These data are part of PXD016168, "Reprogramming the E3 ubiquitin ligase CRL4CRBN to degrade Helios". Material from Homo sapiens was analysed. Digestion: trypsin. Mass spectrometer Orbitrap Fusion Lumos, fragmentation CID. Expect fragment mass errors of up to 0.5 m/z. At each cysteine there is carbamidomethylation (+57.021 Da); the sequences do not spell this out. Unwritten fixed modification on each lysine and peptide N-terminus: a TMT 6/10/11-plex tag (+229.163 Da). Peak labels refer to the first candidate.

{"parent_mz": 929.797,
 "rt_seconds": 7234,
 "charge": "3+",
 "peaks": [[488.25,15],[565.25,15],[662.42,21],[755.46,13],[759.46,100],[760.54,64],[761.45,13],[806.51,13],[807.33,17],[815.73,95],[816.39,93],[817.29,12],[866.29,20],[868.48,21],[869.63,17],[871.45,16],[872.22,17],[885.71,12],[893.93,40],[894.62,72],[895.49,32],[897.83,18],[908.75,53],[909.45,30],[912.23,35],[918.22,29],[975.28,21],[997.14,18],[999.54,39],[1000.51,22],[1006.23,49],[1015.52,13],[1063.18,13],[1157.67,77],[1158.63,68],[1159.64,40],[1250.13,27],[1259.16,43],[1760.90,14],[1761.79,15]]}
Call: no reliable match
Measured neutral mass: 2786.369 Da